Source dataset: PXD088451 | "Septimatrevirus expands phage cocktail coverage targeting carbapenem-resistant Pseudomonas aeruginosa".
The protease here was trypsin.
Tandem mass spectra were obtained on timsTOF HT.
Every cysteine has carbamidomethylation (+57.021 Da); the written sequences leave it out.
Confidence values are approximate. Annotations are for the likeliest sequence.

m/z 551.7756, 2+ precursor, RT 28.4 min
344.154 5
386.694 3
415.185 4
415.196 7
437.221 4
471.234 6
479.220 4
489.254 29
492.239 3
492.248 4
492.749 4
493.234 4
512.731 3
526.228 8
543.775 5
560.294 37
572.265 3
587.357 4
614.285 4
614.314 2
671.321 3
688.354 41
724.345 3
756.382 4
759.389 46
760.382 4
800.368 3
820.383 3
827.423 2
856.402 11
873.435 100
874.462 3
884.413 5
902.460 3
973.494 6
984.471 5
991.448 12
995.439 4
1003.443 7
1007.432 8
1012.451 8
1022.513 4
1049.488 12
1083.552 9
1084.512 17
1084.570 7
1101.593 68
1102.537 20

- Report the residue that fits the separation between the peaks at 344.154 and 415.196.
  With a residue mass of 71.037, alanine (A) matches the gap of 71.042.

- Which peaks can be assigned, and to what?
    489.254 y3
  560.294 y4
  688.354 y5
  759.389 y6
  873.435 y7
  437.221 y7(2+)
  344.154 b3
  415.196 b4
  614.285 b6
  800.368 b7
  671.321 y5-NH3
  856.402 y7-NH3
  984.471 y8-NH3
  526.228 b5-NH3
  1102.537 prec

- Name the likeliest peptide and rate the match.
  TQNAQAWQR
Confidence: very strong, 99%